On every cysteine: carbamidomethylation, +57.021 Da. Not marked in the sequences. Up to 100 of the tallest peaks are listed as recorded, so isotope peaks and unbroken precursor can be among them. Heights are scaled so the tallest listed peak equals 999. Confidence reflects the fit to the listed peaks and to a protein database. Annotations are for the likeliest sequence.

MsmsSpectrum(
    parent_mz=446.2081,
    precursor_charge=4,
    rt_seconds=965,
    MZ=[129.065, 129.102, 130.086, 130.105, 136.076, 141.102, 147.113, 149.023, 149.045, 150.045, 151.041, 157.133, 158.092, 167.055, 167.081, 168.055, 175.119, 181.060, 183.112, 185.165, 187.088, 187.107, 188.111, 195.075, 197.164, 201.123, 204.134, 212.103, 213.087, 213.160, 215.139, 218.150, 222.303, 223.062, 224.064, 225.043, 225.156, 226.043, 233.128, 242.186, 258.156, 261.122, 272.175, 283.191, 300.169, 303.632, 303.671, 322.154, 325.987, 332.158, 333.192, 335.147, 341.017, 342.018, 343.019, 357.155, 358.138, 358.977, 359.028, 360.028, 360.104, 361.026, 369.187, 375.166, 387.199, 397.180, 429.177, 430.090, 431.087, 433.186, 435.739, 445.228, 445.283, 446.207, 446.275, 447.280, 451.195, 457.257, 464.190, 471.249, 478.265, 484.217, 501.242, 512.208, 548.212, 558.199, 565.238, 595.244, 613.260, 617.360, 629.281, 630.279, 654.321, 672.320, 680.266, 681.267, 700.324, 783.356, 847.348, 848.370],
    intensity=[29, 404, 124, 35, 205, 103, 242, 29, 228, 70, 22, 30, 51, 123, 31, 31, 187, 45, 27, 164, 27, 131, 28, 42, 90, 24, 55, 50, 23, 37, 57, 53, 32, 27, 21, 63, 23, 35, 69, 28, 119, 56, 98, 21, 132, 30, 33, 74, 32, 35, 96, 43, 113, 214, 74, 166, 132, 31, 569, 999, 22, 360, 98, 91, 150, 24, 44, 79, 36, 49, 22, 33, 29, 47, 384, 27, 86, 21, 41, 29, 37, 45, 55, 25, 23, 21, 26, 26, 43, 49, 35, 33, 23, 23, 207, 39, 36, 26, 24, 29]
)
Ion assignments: [(175.12, "y1"), (322.15, "y2"), (451.20, "y3"), (565.24, "y4"), (242.19, "b2"), (300.17, "b5++"), (435.74, "b7++"), (471.25, "b8++"), (158.09, "y1-NH3"), (258.16, "y2-CH4SO"), (387.20, "y3-CH4SO"), (433.19, "y3-H2O"), (501.24, "y4-CH4SO"), (548.21, "y4-NH3"), (630.28, "y5-CH4SO"), (225.16, "b2-NH3"), (446.21, "precursor++++")]
Possible peptides:
1. KIEEVRDAM(ox)ENEM(ox)R: 90%
Modifications: oxidation on M9 and oxidation on M13
Elemental formula: C70H120N22O28S2
Precursor error: -2.9 ppm
Share of listed intensity explained: 13%
Bond coverage: 8 of 13
Observed mass: 1780.803 Da
Order not fixed by the main ion series: K1-I2, E3-V5, R6-D7, M9-E10

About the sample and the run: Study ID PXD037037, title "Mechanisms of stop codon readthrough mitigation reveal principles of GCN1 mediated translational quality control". Organisms in this study: Caenorhabditis elegans and Homo sapiens. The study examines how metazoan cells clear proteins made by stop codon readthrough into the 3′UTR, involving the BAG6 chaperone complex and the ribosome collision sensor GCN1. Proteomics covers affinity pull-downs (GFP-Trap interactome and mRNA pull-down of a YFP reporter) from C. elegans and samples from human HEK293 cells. Worm lysates were used for GFP-Trap or UV-crosslinked biotinylated-probe mRNA pull-down. Bound proteins were digested on-bead with the iST kit (trypsin) and measured label-free on a Q Exactive HF. Peptides were generated by digestion with trypsin. Spectra were recorded on Q Exactive HF using HCD fragmentation.